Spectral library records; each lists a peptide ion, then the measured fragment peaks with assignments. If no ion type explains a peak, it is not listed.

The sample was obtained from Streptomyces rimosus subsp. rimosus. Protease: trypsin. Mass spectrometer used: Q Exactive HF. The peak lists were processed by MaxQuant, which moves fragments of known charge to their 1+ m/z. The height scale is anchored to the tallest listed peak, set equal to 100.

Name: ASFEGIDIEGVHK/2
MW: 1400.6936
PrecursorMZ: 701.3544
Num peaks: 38
102.056 3 imm. E
110.072 16 imm. H
120.081 100 imm. F
129.103 7 y1-H2O
130.087 3 y1-NH3
131.082 7 a2
147.113 6 y1
159.077 7 b2
187.072 3 EG internal
207.113 12 SF-CO internal
235.108 8 SF internal
249.124 14 FE-CO internal
266.162 17 y2-H2O
277.121 25 FE internal
284.173 34 y2
288.135 29 b3-H2O
306.146 6 b3
334.141 13 FEG internal
364.152 5 SFE internal
407.193 3 a4
415.183 5 EGID internal
421.173 2 SFEG internal
435.189 4 b4
440.263 19 y4
474.199 4 b5-H2O
492.210 3 b5
551.296 5 y5-H2O
569.307 14 y5
622.320 4 y11++
682.392 18 y6
779.404 5 y7-H2O
797.417 45 y7
910.501 12 y8
949.514 4 y9-H2O
967.523 63 y9
1078.556 15 y10-H2O
1096.566 26 y10
1243.636 6 y11
How sure: very strong